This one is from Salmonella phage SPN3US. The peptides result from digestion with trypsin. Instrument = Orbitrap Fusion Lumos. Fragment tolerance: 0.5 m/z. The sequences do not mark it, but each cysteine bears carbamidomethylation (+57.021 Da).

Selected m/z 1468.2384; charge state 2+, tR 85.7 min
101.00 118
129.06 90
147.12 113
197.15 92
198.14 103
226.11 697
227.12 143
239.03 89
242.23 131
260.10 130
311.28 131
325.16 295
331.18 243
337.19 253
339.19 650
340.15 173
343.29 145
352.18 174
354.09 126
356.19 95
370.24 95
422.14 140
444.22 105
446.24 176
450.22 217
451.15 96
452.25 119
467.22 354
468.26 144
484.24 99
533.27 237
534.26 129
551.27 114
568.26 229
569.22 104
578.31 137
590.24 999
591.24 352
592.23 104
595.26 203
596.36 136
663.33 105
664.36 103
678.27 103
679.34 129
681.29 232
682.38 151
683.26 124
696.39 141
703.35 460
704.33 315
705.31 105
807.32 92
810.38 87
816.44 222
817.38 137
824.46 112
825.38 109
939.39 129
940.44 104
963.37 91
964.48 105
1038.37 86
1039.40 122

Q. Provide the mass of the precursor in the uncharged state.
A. 2934.462 Da, i.e. (m/z − 1.00728) × 2.

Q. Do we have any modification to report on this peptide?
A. Yes. The peptide carries the following: oxidation on M17.

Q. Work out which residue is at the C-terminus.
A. The residue is lysine (K).

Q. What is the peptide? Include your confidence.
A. {"ITQPQIQQTQDVTQDTM(+15.99)FLLGSDALK": 0.99}

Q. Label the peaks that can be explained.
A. 129.06 = y1-H2O+; 147.12 = y1+; 197.15 = b2-H2O+; 242.23 = y2-H2O+; 260.10 = y2+; 325.16 = b3-H2O+; 331.18 = y3+; 343.29 = b3+; 422.14 = b4-H2O+; 446.24 = y4+; 533.27 = y5+; 551.27 = b5-NH3+; 568.26 = b5+; 569.22 = b5+ iso1; 590.24 = y6+; 591.24 = y6+ iso1; 663.33 = b6-H2O+; 681.29 = b6+; 703.35 = y7+; 816.44 = y8+; 817.38 = y8+ iso1; 963.37 = y9+

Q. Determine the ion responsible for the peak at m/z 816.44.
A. The peak at m/z 816.44 belongs to y8+, i.e. the last 8 residues (LLGSDALK), charge 1+.

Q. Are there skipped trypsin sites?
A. None present.

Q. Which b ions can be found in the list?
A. b3, b5 and b6.